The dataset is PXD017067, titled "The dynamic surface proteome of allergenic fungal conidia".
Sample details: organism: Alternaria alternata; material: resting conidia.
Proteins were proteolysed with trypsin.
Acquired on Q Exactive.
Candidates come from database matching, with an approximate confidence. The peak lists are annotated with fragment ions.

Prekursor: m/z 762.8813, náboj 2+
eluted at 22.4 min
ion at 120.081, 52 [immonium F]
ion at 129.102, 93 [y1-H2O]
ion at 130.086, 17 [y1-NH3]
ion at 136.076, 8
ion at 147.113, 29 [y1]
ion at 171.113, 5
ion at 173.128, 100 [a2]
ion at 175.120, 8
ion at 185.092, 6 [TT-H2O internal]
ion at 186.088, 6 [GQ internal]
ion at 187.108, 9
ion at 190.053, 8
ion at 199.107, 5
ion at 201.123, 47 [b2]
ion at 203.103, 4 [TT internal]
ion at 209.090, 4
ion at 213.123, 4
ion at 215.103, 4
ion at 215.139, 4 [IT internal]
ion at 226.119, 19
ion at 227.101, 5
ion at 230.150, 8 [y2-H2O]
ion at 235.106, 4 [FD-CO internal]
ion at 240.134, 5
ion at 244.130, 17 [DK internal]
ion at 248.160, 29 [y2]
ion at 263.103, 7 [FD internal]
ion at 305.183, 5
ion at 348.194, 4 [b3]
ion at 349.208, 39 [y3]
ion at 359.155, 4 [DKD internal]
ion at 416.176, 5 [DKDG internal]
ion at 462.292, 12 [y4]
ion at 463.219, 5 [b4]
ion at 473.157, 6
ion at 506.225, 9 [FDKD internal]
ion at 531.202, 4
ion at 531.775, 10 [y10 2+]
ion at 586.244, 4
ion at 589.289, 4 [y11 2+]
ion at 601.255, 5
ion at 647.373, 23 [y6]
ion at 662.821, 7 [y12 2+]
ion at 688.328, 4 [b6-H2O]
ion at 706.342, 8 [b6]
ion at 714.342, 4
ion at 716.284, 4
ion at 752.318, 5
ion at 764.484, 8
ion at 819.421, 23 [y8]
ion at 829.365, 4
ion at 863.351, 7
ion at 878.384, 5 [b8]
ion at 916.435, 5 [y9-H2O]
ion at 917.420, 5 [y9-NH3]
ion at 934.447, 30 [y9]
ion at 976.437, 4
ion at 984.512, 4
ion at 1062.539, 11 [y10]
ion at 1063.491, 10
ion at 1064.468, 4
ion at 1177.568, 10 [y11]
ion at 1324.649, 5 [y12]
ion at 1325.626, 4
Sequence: SLFDKDGDGQITTK
Certainty: 0.99
PTMs: none | Elemental formula: C65H105N17O25 | Calculated mass: 1523.7468 Da | Share of listed intensity explained: 80% | Measured neutral mass: 1523.748 Da